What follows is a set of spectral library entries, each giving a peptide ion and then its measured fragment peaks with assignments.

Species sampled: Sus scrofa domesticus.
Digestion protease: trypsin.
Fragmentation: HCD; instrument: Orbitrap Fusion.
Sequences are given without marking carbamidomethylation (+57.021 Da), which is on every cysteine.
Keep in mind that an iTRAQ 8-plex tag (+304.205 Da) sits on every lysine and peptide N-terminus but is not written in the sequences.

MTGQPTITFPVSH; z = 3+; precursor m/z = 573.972
110.071 416 imm. H
136.076 263
139.087 220
141.093 380
143.101 398
145.100 234
145.110 129
147.110 316
149.117 172
153.108 358
156.077 961 y1
157.097 149
158.081 242
159.077 114
159.104 183
161.111 115
163.111 126
169.134 216
171.113 295
175.120 169
176.103 112
181.097 302
197.128 251
199.108 274
201.180 421
203.184 440
205.190 227
217.136 121
219.191 339
221.129 125
221.194 330
223.201 171
225.099 358 y2-H2O
243.109 996 y2
284.162 227 int PVS
305.208 600
346.685 153
367.199 153
395.230 117
403.230 115
404.277 261
408.253 144 a1
433.267 731
436.248 839 b1
439.231 999 y4
451.314 701
452.323 117
519.285 172 b2-H2O
537.296 327 b2
546.350 313
564.402 120
586.297 183 y5
594.319 378 b3
611.344 351
621.420 147
675.394 780
687.344 128 y6
692.373 114
694.381 277 a4
718.474 488
722.376 752 b4
806.434 545
902.475 138 b6-H2O
919.521 178
ID confidence: 0.99

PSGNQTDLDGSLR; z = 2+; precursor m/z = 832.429
110.071 95
139.086 102
141.094 149
143.102 135
145.099 76
145.110 43
147.109 145
149.116 69
149.837 87
149.851 44
157.097 92
158.080 45
158.093 46 y1-NH3
159.104 121
160.088 52
161.110 60
163.111 43
173.472 60
175.119 350 y1
201.180 76
203.184 112
205.190 94
221.194 65
223.201 45
239.096 45
267.098 137
269.105 240
271.111 216
271.177 51 y2-NH3
288.203 54 y2
299.063 74
305.205 110
328.133 53
355.069 116
375.236 43 y3
376.242 45
404.275 58
432.257 999 y4
451.311 75
530.258 48 y5-NH3
547.283 103 y5
557.267 42
628.336 50
660.368 463 b4
670.348 54
723.341 80
775.394 157 y7
776.408 68
799.415 120
799.905 211
809.453 58
823.911 50 precursor-NH3++
876.442 88 y8
1004.492 101 b7
1101.514 52 y10-NH3
1118.537 50 y10
1158.537 47 y11-NH3
1175.569 248 y11
1232.601 48 b9
1262.587 93 y12
1341.632 72
1342.627 119
1359.649 844 b11-NH3
1519.749 52
ID confidence: 0.99

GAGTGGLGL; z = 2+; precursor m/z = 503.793
110.071 34
132.102 426 y1
133.090 22
136.076 23
139.087 34
141.066 24
141.094 63
143.101 100
143.118 495
145.099 49
145.110 20
147.110 75
149.117 39
153.107 40
159.091 27
159.104 28
161.111 20
163.111 25
171.113 115 y2-H2O
189.124 468 y2
201.179 74
203.184 82
205.191 44
219.190 70
221.194 70
223.201 32
228.134 24 int GGL
230.113 23 int AGT
245.647 26
273.168 34
282.174 20
287.166 228
296.170 34
301.679 36
305.207 84
315.677 232
324.682 26
341.219 21
344.188 43
362.229 254 b1
376.244 20
404.273 23
405.271 100 a2
418.292 23
433.266 221 b2
451.313 67
490.288 210 b3
494.788 26 precursor-H2O++
547.308 27
563.341 50 a4
573.323 60 b4-H2O
591.336 89 b4
593.413 20
594.414 25
630.347 41 b5-H2O
648.357 198 b5
661.352 24
677.384 130 a6
687.368 97 b6-H2O
704.379 67
705.378 999 b6
790.468 145 a7
818.462 94 b7
875.483 69 b8
ID confidence: 0.99

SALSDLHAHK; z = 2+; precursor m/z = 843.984
110.072 305 imm. H
139.086 167
141.093 340
143.101 300
145.100 124
145.109 114
147.110 416
149.117 213
157.097 111
159.104 179
161.111 84
173.468 222
201.181 370
203.184 702
205.190 374
219.192 247
221.194 398
223.201 254
305.206 307
362.227 342
374.226 228
376.244 167
392.239 372 b1
405.273 167
420.234 112
433.266 482
445.264 81 b2-H2O
451.313 736 y1
463.278 287 b2
476.307 102
504.303 321
548.365 316 a3
561.324 753
576.358 211 b3
588.378 479 y2
620.397 192
625.341 134
645.392 80 b4-H2O
646.415 377
659.411 335 y3
674.409 999
760.408 83 b5-H2O
777.412 82
778.420 791 b5
787.457 233
789.471 83
795.408 103
796.460 160 y4
816.475 84
834.974 112 precursor-H2O++
891.509 395 b6
909.549 229 y5
935.577 125
945.474 109
1000.572 165
1028.558 336 b7
1099.596 191 b8
1111.609 152 y7
1236.667 154 b9
1239.777 413
1254.667 93
1364.742 87
1382.763 548
1522.862 89
ID confidence: 0.99

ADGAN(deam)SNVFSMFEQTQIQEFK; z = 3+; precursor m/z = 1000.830
141.093 131
143.102 209
145.098 118
145.110 91
147.110 149
149.116 102
173.464 204
201.181 372
203.184 263
205.191 190
212.103 172 int QT-H2O
213.087 104
219.191 328
221.194 255
223.201 151
230.114 293 int QT
240.099 144 int EQ-H2O
249.123 104 int FE-CO
251.121 95
258.108 146 int EQ
277.119 284 int FE
305.207 206
323.136 155
340.162 91 int QTQ-H2O
341.146 195
358.172 81 int QTQ
376.245 731 b1
405.175 170 int FEQ
451.314 814 y1
459.216 133
468.221 129
475.313 84
491.273 959 b2
517.755 653
548.295 114 b3
588.399 83
598.384 526 y2
617.284 98
619.333 199 b4
625.791 103
626.296 110
634.807 91
635.306 109
645.418 98
709.412 117 y3-H2O
727.427 360 y3
734.355 406 b5
821.387 154 b6
837.475 99 y4-H2O
838.460 258 y4-NH3
839.474 191
855.486 430 y4
917.419 151 b7-H2O
935.433 999 b7
968.572 332 y5
1006.502 123 a8
1034.503 687 b8
1096.625 121 y6
1181.574 276 b9
1197.684 140 y7
1250.584 257 b10-H2O
1268.601 188 b10
1381.630 85 b11-H2O
1399.656 110 b11
ID confidence: 0.99